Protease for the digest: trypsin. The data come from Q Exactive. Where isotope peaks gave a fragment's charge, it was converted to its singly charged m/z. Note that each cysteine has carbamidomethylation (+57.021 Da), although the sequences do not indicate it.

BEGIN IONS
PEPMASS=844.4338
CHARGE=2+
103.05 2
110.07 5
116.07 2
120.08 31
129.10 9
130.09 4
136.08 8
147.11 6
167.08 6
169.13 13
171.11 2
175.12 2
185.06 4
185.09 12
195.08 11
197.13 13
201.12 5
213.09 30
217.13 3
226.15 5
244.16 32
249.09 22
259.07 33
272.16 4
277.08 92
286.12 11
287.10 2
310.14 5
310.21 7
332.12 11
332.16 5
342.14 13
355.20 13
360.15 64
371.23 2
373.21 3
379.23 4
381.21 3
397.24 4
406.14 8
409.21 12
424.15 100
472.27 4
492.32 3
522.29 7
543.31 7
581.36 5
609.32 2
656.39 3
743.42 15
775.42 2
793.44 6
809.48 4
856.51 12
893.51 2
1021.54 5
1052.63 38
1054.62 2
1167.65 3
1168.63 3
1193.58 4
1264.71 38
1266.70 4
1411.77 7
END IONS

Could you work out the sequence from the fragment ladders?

The precursor's neutral mass is 1686.853 Da, given m/z 844.4338 and charge 2+.

The y-ion series, read from the C-terminus, with a start of 19.018 (water plus a proton):
y1 147.11: +128.09 = K
y2 244.16: +97.05 = P
y3 373.21: +129.05 = E
y4 472.27: +99.06 = V
y5 543.31: +71.04 = A
y6 656.39: +113.08 = L/I
y7 743.42: +87.03 = S
y8 856.51: +113.09 = L/I
y10 1052.63: +196.12 = a gap that fits P + V (order open)
y11 1167.65: +115.02 = D
y12 1264.71: +97.06 = P
y13 1411.77: +147.06 = F
MH+ minus the last y ion: 276.09 = a gap that fits E + M(+15.99) (order open)

b ions read from the N-terminal end; the starting point is a proton (1.007):
b2 277.08: +276.07 = a gap that fits E + M(+15.99) (order open)
b3 424.15: +147.07 = F

Partial sequence: (276.07 Da)FPD(196.12 Da)LSLAVEPK. Mass does not tell L from I, so L stands for either.

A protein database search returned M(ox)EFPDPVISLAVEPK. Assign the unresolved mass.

M(ox)E weighs 276.078, for the gap of 276.07.
PV weighs 196.121, for the gap of 196.12.
The whole peptide comes to 1686.854 Da, against 1686.853 measured.

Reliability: high
Matched peaks:
m/z 120.08: Imm-F
m/z 129.10: y1-H2O+
m/z 130.09: y1-NH3+
m/z 147.11: y1+
m/z 169.13: internal PV-CO
m/z 171.11: internal AV
m/z 197.13: internal PV
m/z 201.12: internal IS
m/z 213.09: b2-CH4SO+
m/z 226.15: y2-H2O+
m/z 244.16: y2+
m/z 249.09: a2+
m/z 259.07: b2-H2O+
m/z 272.16: internal SLA
m/z 277.08: b2+
m/z 310.14: internal PDP
m/z 310.21: internal PVI
m/z 355.20: y3-H2O+
m/z 360.15: b3-CH4SO+
m/z 371.23: internal SLAV
m/z 373.21: y3+
m/z 397.24: internal PVIS
m/z 406.14: b3-H2O+
m/z 409.21: internal PDPV
m/z 424.15: b3+
m/z 472.27: y4+
m/z 522.29: internal PDPVI
m/z 543.31: y5+
m/z 581.36: internal PVISLA
m/z 609.32: internal PDPVIS
m/z 656.39: y6+
m/z 743.42: y7+
m/z 856.51: y8+
m/z 1052.63: y10+
m/z 1167.65: y11+
m/z 1264.71: y12+
m/z 1411.77: y13+